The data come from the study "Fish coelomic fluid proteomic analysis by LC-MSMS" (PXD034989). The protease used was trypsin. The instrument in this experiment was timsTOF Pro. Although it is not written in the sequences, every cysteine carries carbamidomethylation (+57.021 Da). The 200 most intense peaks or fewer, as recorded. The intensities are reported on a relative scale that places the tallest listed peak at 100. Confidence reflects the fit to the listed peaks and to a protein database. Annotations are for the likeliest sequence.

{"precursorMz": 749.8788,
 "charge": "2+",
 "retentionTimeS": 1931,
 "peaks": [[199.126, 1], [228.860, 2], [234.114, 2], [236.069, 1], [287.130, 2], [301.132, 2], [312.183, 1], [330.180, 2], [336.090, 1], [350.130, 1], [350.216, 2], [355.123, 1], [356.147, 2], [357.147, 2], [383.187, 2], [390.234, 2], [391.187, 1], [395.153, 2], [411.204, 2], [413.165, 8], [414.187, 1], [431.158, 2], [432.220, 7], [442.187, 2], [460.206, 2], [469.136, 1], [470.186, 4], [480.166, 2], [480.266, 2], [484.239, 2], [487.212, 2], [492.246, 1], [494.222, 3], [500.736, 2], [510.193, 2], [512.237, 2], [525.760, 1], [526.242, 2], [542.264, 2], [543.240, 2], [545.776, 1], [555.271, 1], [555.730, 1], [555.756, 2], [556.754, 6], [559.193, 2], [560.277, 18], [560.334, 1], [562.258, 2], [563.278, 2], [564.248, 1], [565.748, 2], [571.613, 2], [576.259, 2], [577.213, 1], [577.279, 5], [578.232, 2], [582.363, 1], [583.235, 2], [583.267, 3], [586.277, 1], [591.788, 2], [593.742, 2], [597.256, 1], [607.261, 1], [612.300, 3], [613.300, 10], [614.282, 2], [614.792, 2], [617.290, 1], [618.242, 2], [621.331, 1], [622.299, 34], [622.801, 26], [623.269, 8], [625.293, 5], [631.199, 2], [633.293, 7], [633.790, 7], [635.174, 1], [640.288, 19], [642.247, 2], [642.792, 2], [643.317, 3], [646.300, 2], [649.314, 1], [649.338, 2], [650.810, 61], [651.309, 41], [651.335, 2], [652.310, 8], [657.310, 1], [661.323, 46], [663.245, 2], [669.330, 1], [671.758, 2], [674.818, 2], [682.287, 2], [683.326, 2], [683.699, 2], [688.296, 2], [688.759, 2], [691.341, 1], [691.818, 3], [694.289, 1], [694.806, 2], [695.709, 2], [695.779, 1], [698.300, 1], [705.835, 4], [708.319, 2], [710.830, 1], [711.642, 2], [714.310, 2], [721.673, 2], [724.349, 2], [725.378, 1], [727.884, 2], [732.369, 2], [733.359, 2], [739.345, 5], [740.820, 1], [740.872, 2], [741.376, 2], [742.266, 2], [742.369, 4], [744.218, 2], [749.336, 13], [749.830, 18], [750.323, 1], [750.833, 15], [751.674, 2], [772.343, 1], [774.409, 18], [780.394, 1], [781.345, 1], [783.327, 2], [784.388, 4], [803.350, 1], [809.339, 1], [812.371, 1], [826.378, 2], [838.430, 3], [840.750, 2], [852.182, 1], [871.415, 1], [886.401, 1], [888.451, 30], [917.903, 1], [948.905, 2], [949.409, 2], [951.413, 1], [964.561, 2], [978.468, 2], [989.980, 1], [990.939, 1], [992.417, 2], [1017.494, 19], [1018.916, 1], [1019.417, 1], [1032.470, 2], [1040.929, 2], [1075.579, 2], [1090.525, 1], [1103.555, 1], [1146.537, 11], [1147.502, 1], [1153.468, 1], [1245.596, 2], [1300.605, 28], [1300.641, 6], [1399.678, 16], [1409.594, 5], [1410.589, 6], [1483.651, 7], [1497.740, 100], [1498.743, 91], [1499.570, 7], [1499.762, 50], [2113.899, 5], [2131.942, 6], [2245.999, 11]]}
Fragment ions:
* 432.220 = y4
* 560.277 = y5 +Q
* 661.323 = y6 +T
* 774.409 = y7 +L
* 888.451 = y8 +N
* 1017.494 = y9 +E
* 1146.537 = y10 +E
* 622.299 = y11^2+ +P
* 1300.605 = y12 +G
* 650.810 = y12^2+
* 1399.678 = y13 +V
* 838.430 = b8
* 542.264 = y5-H2O
* 643.317 = y6-H2O
* 500.736 = y9-NH3^2+
* 691.341 = y13-H2O^2+
* 708.319 = b7-NH3
* 740.872 = p-H2O^2+
* 1498.743 = p
* 356.147 = internal PEE
* 413.165 = internal GPEE
* 470.186 = internal PEEN
* 583.267 = internal PEENL
* 622.801 = y11^2+ isotope
* 651.309 = y12^2+ isotope
* 741.376 = p-H2O^2+ isotope
Call: VVGPEENLTQGEAR
Certainty: 0.99
Chemical formula: C62H103N19O24 | Calculated monoisotopic mass: 1497.7423 Da | Share of listed intensity explained: 46% | Bond coverage: 10 of 13 | Neutral mass: 1497.743 Da